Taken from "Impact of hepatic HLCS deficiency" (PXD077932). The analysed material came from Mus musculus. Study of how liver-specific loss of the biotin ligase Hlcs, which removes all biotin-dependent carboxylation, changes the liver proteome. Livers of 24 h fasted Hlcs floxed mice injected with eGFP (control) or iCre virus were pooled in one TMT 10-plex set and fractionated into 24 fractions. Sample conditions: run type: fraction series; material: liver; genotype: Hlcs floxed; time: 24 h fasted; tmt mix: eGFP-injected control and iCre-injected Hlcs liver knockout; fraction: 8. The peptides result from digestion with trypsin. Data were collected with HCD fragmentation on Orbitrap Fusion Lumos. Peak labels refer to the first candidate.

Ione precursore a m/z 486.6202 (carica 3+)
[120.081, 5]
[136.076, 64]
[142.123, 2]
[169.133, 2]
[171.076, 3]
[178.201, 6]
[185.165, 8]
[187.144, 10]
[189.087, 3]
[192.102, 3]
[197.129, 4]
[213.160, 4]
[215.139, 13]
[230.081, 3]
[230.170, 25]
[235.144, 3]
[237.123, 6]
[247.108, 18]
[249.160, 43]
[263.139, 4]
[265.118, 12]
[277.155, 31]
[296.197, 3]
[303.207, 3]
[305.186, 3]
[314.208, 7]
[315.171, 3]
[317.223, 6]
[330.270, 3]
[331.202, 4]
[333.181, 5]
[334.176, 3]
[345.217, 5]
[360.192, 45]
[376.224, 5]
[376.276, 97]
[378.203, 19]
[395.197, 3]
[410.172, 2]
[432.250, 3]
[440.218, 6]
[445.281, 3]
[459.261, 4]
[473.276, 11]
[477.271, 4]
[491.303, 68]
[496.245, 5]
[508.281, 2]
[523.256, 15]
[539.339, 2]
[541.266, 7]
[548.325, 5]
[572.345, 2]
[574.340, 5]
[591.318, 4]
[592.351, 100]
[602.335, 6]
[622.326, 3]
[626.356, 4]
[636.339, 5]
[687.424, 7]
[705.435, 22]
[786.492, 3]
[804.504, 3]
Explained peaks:
376.276 y1 +K[TMT6plex]
491.303 y2 +D
592.351 y3 +T
705.435 y4 +I
804.504 y5 +V
277.155 b2 +YL
440.218 b3 +Y
541.266 b4 +T
574.340 y3-H2O
687.424 y4-H2O
786.492 y5-H2O
523.256 b4-H2O
636.339 b5-H2O
249.160 a2
185.165 int(LV-CO)
187.144 int(TL-CO)
197.129 int(TL-H2O)
213.160 int(LV)
215.139 int(TL)
237.123 int(YT-CO)
247.108 int(YT-H2O)
265.118 int(YT)
296.197 int(TLV-H2O)
314.208 int(TLV)
360.192 int(LYT-H2O)
378.203 int(LYT)
477.271 int(YTLV)
136.076 imm Y
230.170 whole tag
Peptide call: YLYTLVITDK[TMT6plex]
Posterior probability: 99%
Modifications: a TMT 6/10/11-plex tag on K10
Chemical formula: C67[13C]4H113N12[15N]O19
Monoisotopic mass: 1456.8380 Da
Cleavages seen: 8 of 9
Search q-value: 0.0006
Protein match: Large ribosomal subunit protein eL38 (Rpl38, Q9JJI8)
Protein positions: 41-50
Protein's organism: Mus musculus